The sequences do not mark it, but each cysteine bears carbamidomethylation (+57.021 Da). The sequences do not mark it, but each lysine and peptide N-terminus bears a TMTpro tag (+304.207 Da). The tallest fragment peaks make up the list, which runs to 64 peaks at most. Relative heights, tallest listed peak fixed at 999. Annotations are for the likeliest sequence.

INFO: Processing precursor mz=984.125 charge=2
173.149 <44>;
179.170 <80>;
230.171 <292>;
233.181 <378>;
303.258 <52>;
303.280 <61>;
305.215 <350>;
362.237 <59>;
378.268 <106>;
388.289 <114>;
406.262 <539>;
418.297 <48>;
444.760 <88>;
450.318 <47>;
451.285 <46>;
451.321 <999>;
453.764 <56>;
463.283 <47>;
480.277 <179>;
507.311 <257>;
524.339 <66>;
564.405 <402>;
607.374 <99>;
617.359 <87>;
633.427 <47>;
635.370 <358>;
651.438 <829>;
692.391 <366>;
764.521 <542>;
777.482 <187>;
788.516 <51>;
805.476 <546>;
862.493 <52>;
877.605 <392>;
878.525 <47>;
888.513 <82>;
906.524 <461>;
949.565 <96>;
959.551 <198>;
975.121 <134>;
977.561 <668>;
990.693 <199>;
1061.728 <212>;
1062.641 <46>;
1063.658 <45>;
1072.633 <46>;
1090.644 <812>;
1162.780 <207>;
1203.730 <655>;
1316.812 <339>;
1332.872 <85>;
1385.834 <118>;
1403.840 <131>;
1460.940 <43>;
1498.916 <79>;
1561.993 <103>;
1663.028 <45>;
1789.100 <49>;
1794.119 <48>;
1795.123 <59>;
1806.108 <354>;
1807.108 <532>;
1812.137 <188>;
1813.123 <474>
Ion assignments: 451.32 is y1+, 564.41 is y2+, 651.44 is y3+, 764.52 is y4+, 877.61 is y5+, 990.69 is y6+, 1061.73 is y7+, 1162.78 is y8+, 1332.87 is y10+, 1460.94 is y11+, 1561.99 is y12+, 406.26 is b1+, 507.31 is b2+, 635.37 is b3+, 692.39 is b4+, 805.48 is b5+, 906.52 is b6+, 977.56 is b7+, 1090.64 is b8+, 1203.73 is b9+, 1316.81 is b10+, 1403.84 is b11+, 633.43 is y3-H2O+, 617.36 is b3-H2O+, 888.51 is b6-H2O+, 959.55 is b7-H2O+, 1072.63 is b8-H2O+, 1385.83 is b11-H2O+, 1498.92 is b12-H2O+, 378.27 is a1+, 607.37 is a3+, 777.48 is a5+, 878.53 is a6+, 949.57 is a7+, 975.12 is p-H2O++, 305.22 is cleaved tag
Top candidate: TTQGLTALLLSLK
Match probability: 99%
Alternatives: n/a
PTMs: only the fixed ones | Matched intensity: 75% | Backbone bonds with an ion: 12 of 12 | Source protein: Vacuolar protein sorting-associated protein 45 (VPS45, Q9NRW7) | Species: Homo sapiens | Neutral mass: 1966.235 Da

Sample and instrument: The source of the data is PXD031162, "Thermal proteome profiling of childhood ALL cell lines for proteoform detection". The sample comes from Homo sapiens. Conditions of this sample: material: cells; health: childhood B cell precursor acute lymphoblastic leukemia; extract: soluble protein after heat treatment; fraction: 56. The protein sample was treated with trypsin for digestion. Spectra from Q Exactive HF, fragmentation method HCD.